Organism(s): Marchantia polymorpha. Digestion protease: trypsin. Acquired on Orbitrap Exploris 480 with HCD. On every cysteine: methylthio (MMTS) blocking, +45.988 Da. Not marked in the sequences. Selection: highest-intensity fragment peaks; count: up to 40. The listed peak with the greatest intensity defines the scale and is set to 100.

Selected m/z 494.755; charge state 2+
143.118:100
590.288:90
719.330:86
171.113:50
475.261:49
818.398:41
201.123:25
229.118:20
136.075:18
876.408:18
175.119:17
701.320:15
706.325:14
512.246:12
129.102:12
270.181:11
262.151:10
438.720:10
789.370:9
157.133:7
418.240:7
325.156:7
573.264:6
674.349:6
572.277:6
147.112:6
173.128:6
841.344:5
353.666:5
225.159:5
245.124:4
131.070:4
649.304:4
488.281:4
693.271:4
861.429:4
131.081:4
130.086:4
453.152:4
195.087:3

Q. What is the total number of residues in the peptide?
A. The peptide has 10 residues.

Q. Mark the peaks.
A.
- 143.118: a2
- 590.288: y6
- 719.330: y7
- 171.113: b2
- 475.261: y5
- 818.398: y8
- 201.123: internal VE-CO
- 229.118: internal VE
- 175.119: y1
- 701.320: y7-H2O
- 270.181: b3
- 262.151: y2
- 418.240: y4
- 573.264: y6-NH3
- 572.277: y6-H2O
- 245.124: y2-NH3

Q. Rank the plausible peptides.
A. GIVEN[Deamidated]GGVSR, 0.99

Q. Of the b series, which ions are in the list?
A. b2 and b3.

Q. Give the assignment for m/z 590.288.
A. It is y6 at m/z 590.288: the last 6 residues (NGGVSR), charge 1+.

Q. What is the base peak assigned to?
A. The signal at m/z 143.118 corresponds to a2, namely the first 2 residues (GI), charge 1+, minus CO.